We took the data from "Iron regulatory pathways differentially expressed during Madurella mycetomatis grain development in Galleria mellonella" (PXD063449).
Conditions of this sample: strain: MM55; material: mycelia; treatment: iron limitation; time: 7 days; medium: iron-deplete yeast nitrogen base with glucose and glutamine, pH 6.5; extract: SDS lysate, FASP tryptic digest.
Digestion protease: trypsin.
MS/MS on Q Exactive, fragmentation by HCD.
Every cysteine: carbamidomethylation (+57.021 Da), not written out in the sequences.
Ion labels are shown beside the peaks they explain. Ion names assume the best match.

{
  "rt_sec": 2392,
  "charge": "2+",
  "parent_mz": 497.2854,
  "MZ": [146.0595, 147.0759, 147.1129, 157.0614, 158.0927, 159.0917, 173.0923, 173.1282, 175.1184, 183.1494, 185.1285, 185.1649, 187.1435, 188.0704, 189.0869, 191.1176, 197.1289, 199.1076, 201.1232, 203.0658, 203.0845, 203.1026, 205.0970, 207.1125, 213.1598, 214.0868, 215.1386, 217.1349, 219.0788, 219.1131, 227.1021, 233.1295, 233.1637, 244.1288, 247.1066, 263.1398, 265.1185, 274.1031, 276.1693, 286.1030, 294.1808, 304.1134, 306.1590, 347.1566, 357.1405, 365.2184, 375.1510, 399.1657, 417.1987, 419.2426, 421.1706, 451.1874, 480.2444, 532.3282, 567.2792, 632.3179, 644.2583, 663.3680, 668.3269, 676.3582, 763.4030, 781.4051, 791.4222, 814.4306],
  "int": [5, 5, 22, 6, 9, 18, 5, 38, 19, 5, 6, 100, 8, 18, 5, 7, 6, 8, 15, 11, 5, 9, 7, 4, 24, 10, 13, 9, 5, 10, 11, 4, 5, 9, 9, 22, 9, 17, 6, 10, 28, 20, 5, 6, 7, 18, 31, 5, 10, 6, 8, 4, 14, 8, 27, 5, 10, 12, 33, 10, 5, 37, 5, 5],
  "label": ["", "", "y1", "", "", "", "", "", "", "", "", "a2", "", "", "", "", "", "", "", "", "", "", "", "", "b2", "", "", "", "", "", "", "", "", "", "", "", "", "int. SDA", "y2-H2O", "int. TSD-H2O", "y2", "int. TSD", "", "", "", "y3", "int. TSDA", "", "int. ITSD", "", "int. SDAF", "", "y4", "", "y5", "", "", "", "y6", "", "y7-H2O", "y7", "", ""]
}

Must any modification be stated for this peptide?
No, none.

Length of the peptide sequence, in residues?
It contains 9 residues.

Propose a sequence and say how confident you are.
1) LVITSDAFK, very strong, 99%